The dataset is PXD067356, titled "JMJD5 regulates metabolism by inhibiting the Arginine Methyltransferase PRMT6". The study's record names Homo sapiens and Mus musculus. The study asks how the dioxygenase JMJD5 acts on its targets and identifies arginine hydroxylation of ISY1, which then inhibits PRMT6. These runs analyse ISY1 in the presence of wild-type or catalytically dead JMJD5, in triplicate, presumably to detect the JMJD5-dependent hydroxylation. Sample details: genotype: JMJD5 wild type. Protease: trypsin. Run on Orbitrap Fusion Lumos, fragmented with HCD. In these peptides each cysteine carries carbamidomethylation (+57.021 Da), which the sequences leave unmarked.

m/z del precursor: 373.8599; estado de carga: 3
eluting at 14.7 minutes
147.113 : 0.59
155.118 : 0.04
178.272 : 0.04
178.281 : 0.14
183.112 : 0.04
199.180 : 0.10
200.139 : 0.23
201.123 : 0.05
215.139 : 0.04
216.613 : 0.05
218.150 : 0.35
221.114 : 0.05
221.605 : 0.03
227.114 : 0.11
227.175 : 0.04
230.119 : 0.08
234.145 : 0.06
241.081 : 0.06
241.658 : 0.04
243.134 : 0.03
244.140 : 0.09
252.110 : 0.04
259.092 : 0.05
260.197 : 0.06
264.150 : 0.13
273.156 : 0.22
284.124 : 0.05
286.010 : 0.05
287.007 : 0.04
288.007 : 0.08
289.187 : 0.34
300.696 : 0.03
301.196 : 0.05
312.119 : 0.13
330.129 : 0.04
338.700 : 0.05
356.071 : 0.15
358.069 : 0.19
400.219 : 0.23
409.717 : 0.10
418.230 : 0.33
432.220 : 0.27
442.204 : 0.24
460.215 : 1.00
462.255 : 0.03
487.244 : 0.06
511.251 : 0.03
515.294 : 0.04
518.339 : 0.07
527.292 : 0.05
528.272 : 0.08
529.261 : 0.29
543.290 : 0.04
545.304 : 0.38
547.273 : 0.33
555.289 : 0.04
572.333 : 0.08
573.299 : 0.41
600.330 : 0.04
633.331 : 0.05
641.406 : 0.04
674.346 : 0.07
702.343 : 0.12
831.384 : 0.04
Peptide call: SRESLEEAAK
How sure: 99%
PTMs: none
Mass error: +1.0 ppm
Intensity explained: 70%
Precursor neutral mass: 1118.558 Da
Peak annotations: y1 at 147.11, y2 at 218.15, y3 at 289.19, y4 at 418.23, y5 at 547.27, b2 at 244.14, b4 at 460.22, b5 at 573.30, b6 at 702.34, b7 at 831.38, y2-H2O at 200.14, y2-NH3 at 201.12, y4-H2O at 400.22, y5-H2O at 529.26, b2-NH3 at 227.11, b4-H2O at 442.20, b4-H2O^2 at 221.61, b5-H2O at 555.29, a4 at 432.22, a5 at 545.30, a6 at 674.35, int. LE-CO at 215.14, int. EE-H2O at 241.08, int. LE at 243.13, int. EE at 259.09, int. EEA-H2O at 312.12, int. EEA at 330.13